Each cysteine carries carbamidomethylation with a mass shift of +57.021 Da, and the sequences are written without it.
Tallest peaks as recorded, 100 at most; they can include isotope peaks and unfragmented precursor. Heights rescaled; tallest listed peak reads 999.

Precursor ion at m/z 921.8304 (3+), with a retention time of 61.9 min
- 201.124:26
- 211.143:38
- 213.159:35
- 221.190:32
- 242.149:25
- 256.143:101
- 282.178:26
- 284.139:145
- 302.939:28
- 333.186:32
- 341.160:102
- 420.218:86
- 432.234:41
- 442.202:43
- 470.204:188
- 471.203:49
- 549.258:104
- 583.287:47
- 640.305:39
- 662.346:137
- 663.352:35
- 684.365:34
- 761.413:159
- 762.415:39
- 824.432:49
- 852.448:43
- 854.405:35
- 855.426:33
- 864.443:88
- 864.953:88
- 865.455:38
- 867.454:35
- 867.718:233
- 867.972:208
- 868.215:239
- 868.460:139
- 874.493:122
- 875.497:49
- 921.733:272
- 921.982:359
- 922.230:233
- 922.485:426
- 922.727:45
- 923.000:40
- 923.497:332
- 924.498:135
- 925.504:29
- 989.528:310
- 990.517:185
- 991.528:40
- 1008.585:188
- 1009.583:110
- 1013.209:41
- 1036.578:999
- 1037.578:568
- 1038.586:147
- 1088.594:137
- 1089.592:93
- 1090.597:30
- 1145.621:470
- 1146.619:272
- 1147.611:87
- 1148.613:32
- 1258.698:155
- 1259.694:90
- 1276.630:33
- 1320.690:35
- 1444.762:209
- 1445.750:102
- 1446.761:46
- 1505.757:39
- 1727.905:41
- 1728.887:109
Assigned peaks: 333.186 is y3 | 420.218 is y4 | 549.258 is y5 | 662.346 is y6 | 761.413 is y7 | 874.493 is y8 | 989.528 is y9 | 1088.594 is y10 | 1145.621 is y11 | 1258.698 is y12 | 1444.762 is y14 | 1727.905 is y16 | 864.443 is y16++ | 213.159 is b2 | 684.365 is b6 | 852.448 is b8 | 1036.578 is b10 | 1505.757 is b14 | 1008.585 is a10 | 211.143 is internal LP | 256.143 is internal PW-CO | 282.178 is internal ALP | 284.139 is internal PW | 341.160 is internal PWG | 470.204 is internal PWGE | 583.287 is internal PWGEL | 640.305 is internal PWGELG | 663.352 is y6 isotope | 762.415 is y7 isotope | 864.953 is y16++ isotope | 865.455 is y16++ 2nd isotope | 875.497 is y8 isotope | 1009.583 is a10 isotope | 1037.578 is b10 isotope | 1038.586 is b10 2nd isotope | 1089.592 is y10 isotope | 1090.597 is y10 2nd isotope | 1146.619 is y11 isotope | 1259.694 is y12 isotope
Assignment: VLAERDPAALPWGELGVDIVIESTGR
Estimated confidence: 99%
Other contenders: none close
Mods: none | Backbone bonds with an ion: 15 of 25 | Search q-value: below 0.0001 | Species: Frankia alni | Measured neutral mass: 2762.469 Da | Residues the ladder does not order: V1-L2, A3-D6, P7-A8, A9-L10, P11-W12, G13-E14, T24-R26

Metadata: Origin (species): Frankia alni ACN14a. Sample details: strain: ACN14a. enzyme=trypsin. Recorded on Q Exactive.